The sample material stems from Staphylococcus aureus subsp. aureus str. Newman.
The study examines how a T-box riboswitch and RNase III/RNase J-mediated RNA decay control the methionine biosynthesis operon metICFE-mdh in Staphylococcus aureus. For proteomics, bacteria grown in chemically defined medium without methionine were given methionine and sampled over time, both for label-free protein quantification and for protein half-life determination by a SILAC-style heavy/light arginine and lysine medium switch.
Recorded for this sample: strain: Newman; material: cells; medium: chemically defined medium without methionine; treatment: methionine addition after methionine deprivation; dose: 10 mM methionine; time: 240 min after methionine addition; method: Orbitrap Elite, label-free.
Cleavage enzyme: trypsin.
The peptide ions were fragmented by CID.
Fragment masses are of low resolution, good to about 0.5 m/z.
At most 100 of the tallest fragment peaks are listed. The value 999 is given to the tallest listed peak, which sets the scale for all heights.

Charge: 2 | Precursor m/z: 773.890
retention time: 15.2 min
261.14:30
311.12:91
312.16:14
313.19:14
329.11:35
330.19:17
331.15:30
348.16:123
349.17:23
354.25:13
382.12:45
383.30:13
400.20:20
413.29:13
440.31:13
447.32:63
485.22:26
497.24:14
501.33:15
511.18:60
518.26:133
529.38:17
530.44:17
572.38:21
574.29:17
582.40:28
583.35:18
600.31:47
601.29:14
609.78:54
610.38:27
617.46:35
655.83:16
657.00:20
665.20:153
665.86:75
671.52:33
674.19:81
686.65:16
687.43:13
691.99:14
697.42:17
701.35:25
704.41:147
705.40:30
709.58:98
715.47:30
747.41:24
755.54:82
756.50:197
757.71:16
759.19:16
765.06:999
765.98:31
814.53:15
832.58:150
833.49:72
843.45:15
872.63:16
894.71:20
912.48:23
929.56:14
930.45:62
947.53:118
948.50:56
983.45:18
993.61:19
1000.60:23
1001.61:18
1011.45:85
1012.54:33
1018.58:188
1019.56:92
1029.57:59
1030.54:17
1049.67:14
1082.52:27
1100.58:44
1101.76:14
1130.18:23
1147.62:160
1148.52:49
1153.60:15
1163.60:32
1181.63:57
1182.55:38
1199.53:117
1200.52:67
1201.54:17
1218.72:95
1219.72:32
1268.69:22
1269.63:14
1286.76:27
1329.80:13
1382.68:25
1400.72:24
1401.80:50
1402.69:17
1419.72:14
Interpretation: EAQAEADKSVAVSNK 99%
Modified residues: none
Chemical formula: C63H107N19O26
Calculated monoisotopic mass: 1545.7635 Da
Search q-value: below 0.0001
Order taken from the database: N14-K15
Annotation: 261.14 -> y2 +NK, 348.16 -> y3 +S, 447.32 -> y4 +V, 518.26 -> y5 +A, 617.46 -> y6 +V, 704.41 -> y7 +S, 832.58 -> y8 +K, 947.53 -> y9 +D, 1018.58 -> y10 +A, 1147.62 -> y11 +E, 1218.72 -> y12 +A, 674.19 -> y13^2 +Q, 709.58 -> y14^2 +A, 329.11 -> b3 +EAQ, 600.31 -> b6 +AEA, 930.45 -> b9 +DKS, 1029.57 -> b10 +V, 1100.58 -> b11 +A, 1199.53 -> b12 +V, 1286.76 -> b13 +S, 331.15 -> y3-NH3, 1000.60 -> y10-H2O, 311.12 -> b3-H2O, 382.12 -> b4-H2O, 511.18 -> b5-H2O, 582.40 -> b6-H2O, 912.48 -> b9-H2O, 1011.45 -> b10-H2O, 1082.52 -> b11-H2O, 1181.63 -> b12-H2O, 1268.69 -> b13-H2O, 1382.68 -> b14-H2O, 572.38 -> a6, 765.06 -> precursor-H2O^2, 383.30 -> b4-H2O 13C, 601.29 -> b6 13C, 705.40 -> y7 13C, 833.49 -> y8 13C, 948.50 -> y9 13C, 1001.61 -> y10-H2O 13C, 1019.56 -> y10 13C, 1030.54 -> b10 13C, 1101.76 -> b11 13C, 1148.52 -> y11 13C, 1200.52 -> b12 13C, 1219.72 -> y12 13C